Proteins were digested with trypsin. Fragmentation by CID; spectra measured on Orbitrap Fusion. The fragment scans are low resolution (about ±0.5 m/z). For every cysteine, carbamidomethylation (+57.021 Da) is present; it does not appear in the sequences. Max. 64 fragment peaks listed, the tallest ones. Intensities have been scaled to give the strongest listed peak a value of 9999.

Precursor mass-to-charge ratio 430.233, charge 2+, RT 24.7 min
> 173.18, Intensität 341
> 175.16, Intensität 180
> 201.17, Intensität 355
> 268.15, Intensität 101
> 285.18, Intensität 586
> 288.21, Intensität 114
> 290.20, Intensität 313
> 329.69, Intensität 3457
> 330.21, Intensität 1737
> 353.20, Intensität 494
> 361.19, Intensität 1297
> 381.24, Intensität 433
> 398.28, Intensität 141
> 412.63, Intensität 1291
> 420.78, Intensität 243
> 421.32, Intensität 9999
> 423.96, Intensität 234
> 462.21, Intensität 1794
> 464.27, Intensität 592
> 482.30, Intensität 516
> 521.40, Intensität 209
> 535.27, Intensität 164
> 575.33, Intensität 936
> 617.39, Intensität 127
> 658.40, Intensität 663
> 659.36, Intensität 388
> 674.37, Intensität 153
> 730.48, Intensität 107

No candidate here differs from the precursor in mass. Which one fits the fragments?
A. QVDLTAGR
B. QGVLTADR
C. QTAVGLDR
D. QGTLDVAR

The answer is QGVLTADR, option B.

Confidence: 99%
Fragment assignments:
175.16 y1
268.15 b3-NH3
285.18 b3
290.20 y2
361.19 y3
381.24 b4-NH3
398.28 b4
421.32 p-H2O 2+
462.21 y4
482.30 b5-NH3
575.33 y5